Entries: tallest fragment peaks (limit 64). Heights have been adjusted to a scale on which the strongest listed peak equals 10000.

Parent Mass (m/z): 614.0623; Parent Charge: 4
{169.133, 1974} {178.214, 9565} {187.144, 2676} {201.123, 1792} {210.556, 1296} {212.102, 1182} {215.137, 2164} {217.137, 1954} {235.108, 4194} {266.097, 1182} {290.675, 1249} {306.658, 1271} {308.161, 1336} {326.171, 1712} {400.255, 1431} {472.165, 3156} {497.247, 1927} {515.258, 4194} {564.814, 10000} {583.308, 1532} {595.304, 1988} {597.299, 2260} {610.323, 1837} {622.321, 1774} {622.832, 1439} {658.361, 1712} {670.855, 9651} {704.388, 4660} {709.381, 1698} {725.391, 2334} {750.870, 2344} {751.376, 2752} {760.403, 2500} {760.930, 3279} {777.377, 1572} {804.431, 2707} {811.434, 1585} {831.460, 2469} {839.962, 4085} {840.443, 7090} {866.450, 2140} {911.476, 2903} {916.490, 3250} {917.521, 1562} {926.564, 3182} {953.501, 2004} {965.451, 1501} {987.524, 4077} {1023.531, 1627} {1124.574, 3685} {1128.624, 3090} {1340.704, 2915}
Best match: K[+114.0429]GQSPLDLC[+57.0215]PDPNLC[+57.0215]K[+114.0429]ALAK - 35%
Observed mass: 2452.220 Da
Annotated peaks: 564.814 y9^2 | 670.855 y11^2 | 515.258 b4 | 1128.624 y9 | 1340.704 y11 | 751.376 y12^2 13C | 804.431 y6 | 750.870 y12^2 | 725.391 b6 | 953.501 b8 | 497.247 b4-H2O | 201.123 y2-NH3 | 622.321 y10^2 | 326.171 internal-PLD | 917.521 y7 | 306.658 b5^2

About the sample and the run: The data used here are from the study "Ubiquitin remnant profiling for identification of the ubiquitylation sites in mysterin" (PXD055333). Sample origin: Homo sapiens. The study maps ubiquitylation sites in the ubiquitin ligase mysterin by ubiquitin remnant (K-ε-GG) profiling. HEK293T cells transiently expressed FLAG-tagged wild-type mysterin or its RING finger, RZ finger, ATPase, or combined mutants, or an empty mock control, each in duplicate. The protein sample was treated with trypsin for digestion. The fragmentation method was HCD, and the measurements were made on Orbitrap Fusion Lumos.